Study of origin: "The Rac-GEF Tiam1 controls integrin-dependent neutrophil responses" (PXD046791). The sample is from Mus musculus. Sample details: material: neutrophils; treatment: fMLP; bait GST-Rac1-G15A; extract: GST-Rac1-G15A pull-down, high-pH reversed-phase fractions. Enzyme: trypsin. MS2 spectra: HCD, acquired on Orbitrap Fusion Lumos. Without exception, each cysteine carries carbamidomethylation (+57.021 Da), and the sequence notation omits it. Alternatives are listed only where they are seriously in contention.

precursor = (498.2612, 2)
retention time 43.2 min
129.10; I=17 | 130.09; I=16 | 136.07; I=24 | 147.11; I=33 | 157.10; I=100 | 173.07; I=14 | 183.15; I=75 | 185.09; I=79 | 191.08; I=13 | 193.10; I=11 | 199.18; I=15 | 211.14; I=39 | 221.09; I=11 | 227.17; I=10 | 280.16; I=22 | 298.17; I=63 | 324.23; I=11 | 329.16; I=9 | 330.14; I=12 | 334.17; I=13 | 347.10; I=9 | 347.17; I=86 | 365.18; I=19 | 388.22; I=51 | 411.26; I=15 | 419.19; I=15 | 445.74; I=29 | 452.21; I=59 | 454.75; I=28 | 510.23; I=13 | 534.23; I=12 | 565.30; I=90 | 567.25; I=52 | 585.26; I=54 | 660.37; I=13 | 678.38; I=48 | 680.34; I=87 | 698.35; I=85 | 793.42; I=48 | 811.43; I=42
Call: SPILGYW[Dioxidation]K [0.90]
PTMs: dioxidation on W7
Monoisotopic mass: 994.5124 Da
Mass error: -4.6 ppm
Explained intensity: 65%
Cleavages seen: 6 of 7
Precursor neutral mass: 994.508 Da
Fragment ions:
| m/z | ion |
|---|---|
| 147.11 | y1 |
| 365.18 | y2 |
| 585.26 | y4 |
| 698.35 | y5 |
| 811.43 | y6 |
| 454.75 | y7^2+ |
| 185.09 | b2 |
| 298.17 | b3 |
| 411.26 | b4 |
| 129.10 | y1-18 |
| 130.09 | y1-17 |
| 347.17 | y2-18 |
| 510.23 | y3-18 |
| 567.25 | y4-18 |
| 280.16 | b3-18 |
| 157.10 | a2 |
| 183.15 | int(PI-28) |
| 193.10 | int(GY-28) |
| 199.18 | int(IL-28) |
| 211.14 | int(PI) |
| 221.09 | int(GY) |
| 227.17 | int(IL) |
| 324.23 | int(PIL) |
| 334.17 | int(LGY) |
| 136.07 | Imm-Y |